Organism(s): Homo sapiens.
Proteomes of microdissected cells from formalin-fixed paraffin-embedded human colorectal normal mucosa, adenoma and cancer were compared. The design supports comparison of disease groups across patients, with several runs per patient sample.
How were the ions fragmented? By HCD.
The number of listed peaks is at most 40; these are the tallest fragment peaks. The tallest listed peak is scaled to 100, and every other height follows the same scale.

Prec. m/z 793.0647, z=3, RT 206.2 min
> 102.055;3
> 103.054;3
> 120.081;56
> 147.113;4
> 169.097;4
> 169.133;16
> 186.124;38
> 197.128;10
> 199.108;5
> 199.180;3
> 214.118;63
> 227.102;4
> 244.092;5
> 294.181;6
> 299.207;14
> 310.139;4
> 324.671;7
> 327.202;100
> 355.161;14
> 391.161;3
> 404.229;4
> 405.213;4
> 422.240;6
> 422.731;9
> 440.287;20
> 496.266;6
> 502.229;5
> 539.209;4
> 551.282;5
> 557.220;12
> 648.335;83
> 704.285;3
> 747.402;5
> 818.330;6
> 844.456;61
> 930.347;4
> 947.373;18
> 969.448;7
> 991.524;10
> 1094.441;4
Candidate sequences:
#1 NVLIPTEGGDFNEFPVPEQFK (confidence 99%)
Modifications: none; Elemental formula: C110H161N25O34; Intensity explained: 92%; Neutral mass: 2376.172 Da
Peak annotations:
147.113  y1
294.181  y2
422.240  y3
551.282  y4
648.335  y5
324.671  y5^2
747.402  y6
844.456  y7
422.731  y7^2
991.524  y8
496.266  y8^2
969.448  y17^2
214.118  b2
327.202  b3
440.287  b4
404.229  y3-H2O
405.213  y3-NH3
186.124  a2
299.207  a3
169.133  int PV-CO
197.128  int PV
199.108  int PT
227.102  int PE
244.092  int NE
355.161  int PEQ
391.161  int FNE
502.229  int PEQF
557.220  int PTEGGD
102.055  imm E
120.081  imm F